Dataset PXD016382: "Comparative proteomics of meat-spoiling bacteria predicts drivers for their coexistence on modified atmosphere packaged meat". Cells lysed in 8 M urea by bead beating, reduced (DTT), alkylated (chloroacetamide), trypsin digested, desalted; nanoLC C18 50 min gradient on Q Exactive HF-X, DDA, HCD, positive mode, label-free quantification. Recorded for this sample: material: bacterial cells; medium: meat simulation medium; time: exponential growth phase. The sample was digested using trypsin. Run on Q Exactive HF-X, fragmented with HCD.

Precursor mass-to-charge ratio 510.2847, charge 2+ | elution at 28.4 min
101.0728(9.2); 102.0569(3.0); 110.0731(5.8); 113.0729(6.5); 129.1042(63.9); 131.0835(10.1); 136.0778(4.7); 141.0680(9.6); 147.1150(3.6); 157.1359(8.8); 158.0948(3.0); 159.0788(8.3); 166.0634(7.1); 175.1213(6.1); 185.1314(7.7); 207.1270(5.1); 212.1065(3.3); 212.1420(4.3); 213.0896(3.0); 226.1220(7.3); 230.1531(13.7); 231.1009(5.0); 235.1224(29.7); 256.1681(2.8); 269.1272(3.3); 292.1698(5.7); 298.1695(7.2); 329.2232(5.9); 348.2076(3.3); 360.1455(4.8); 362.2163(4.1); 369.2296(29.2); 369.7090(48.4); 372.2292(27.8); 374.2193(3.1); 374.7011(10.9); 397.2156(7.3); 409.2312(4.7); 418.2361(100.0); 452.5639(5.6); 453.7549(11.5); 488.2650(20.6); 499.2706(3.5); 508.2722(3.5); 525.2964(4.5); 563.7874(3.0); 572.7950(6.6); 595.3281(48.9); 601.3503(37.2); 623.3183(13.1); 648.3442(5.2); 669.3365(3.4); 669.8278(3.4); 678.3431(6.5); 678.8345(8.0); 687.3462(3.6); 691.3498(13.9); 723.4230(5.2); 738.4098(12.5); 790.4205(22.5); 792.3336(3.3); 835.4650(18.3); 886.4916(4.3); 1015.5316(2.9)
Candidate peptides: {"TKVGFDPQK": 0.90}
Precursor error: +9.9 ppm
Intensity explained: 22%
Protein match: DUF1846 domain-containing protein (BTBSAS_50129, A0A1D2LNM7)
Residues: 2-10
Protein's organism: Brochothrix thermosphacta
Order not fixed by the main ion series: T1-K2, G4-D6, P7-Q8
Annotated peaks: 101.0728 = Q immonium, 129.1042 = y1-H2O, 147.1150 = y1, 212.1420 = b2-H2O, 230.1531 = b2, 329.2232 = b3, 372.2292 = y3, 648.3442 = b6, 691.3498 = y6, 790.4205 = y7
Likely also present: GTQTEEYKPEPPR, 3+, precursor 511.26. Ions: 159.0788 = b2, 175.1213 = y1, 369.2296 = y3, 595.3281 = y5, 723.4230 = y6, 886.4916 = y7, 1015.5316 = y8